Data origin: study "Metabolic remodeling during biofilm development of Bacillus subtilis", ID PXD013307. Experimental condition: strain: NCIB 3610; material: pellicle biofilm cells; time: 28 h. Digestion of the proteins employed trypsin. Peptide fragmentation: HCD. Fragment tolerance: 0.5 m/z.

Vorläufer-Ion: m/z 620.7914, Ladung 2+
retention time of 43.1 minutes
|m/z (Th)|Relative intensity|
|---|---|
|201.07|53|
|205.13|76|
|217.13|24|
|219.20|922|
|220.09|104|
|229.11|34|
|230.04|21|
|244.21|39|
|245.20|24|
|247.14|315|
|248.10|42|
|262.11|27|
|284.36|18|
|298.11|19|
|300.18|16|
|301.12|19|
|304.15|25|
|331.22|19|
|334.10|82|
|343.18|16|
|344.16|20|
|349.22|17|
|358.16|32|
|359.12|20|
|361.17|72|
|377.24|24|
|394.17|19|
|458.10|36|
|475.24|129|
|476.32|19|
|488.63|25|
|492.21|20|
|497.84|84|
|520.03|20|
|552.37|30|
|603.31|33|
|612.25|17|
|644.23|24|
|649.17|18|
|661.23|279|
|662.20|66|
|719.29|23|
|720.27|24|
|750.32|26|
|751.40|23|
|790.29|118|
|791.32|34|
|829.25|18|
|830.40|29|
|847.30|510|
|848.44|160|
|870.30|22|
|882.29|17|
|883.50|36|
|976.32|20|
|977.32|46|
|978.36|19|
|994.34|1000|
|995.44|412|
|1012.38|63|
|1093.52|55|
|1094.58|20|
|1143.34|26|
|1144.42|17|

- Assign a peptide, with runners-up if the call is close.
  FVFGEWNGER
Confidence: 0.99

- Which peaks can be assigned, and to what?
  304.15: y2+ +ER
361.17: y3+ +G
475.24: y4+ +N
661.23: y5+ +W
790.29: y6+ +E
847.30: y7+ +G
994.34: y8+ +F
497.84: y8++
1093.52: y9+ +V
247.14: b2+ +FV
458.10: y4-NH3+
644.23: y5-NH3+
830.40: y7-NH3+
976.32: y8-H2O+
977.32: y8-NH3+
229.11: b2-H2O+
219.20: a2+
476.32: y4+ M+1
662.20: y5+ M+1
791.32: y6+ M+1
848.44: y7+ M+1
978.36: y8-NH3+ M+1
995.44: y8+ M+1
1094.58: y9+ M+1

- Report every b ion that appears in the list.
  b2.

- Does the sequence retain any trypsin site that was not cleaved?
  None were missed.

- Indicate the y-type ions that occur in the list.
  y2, y3, y4, y5, y6, y7, y8 and y9.